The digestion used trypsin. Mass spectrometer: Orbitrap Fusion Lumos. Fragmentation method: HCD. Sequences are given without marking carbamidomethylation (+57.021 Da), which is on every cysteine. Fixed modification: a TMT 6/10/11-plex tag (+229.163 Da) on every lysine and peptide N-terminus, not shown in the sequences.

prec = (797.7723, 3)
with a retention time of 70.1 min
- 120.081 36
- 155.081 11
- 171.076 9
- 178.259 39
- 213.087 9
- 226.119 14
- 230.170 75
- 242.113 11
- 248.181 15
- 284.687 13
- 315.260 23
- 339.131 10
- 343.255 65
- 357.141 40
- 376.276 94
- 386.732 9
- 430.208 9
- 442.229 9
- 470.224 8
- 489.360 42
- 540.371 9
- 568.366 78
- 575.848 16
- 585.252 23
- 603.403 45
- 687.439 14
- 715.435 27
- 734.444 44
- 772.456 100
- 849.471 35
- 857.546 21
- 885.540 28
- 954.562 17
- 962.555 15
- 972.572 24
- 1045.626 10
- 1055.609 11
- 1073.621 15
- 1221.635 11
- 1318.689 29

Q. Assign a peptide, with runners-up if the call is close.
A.
#1 LPQFGISTPGSDLDMNIK | very strong

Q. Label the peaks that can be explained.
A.
ion	m/z
imm. F	120.08
internal PG	155.08
internal PQ	226.12
cleaved tag	230.17
internal PGS	242.11
a1	315.26
b1	343.26
internal PGSD	357.14
y1	376.28
internal PQFG	430.21
internal PGSDL	470.22
y2	489.36
a3	540.37
b3	568.37
internal PGSDLD	585.25
y3	603.40
a4	687.44
b4	715.44
y4	734.44
b5	772.46
y5	849.47
a6	857.55
b6	885.54
b7-18	954.56
y6	962.56
b7	972.57
a8	1045.63
b8-18	1055.61
b8	1073.62
y9	1221.64
y10	1318.69

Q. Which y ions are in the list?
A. y1, y2, y3, y4, y5, y6, y9 and y10.

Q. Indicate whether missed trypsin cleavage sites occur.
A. No.